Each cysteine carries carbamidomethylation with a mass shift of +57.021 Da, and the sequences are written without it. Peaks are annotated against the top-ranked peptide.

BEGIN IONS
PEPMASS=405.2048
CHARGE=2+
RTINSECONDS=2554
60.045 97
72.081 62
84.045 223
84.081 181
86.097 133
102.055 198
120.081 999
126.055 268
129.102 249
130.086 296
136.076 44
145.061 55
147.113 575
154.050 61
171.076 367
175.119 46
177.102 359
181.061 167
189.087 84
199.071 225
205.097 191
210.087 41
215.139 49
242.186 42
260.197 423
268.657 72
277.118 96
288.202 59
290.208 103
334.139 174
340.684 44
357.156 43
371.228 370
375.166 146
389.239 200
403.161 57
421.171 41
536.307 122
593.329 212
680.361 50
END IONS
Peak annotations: {"147.113": "y1 +K", "260.197": "y2 +I", "389.239": "y3 +E", "536.307": "y4 +F", "268.657": "y4^2+", "593.329": "y5 +G", "680.361": "y6 +S", "340.684": "y6^2+", "421.171": "b4", "129.102": "y1-18", "130.086": "y1-17", "242.186": "y2-18", "371.228": "y3-18", "199.071": "b2-18", "403.161": "b4-18", "102.055": "a1", "189.087": "a2", "145.061": "SG internal", "177.102": "GF-28 internal", "205.097": "GF internal", "277.118": "FE internal", "334.139": "GFE internal", "60.045": "S immonium", "84.045": "E-18 immonium", "84.081": "K-17 immonium", "86.097": "L/I immonium", "120.081": "F immonium"}
Proposed peptide: ESGFEIK
Confidence: 0.99
Molecular formula: C36H56N8O13
Explained intensity: 80%
Cleavages seen: 6 of 6
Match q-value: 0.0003
Source protein: Uronate isomerase (uxaC, D8DWI0)
Position in protein: 172-178
Protein's organism: Segatella baroniae
Order taken from the database: none

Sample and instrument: Species of origin: Segatella baroniae B14. Experimental condition: strain: B14; material: cells; medium: M2-B. Cleaved with trypsin. Instrument: Q Exactive HF; fragmentation: HCD.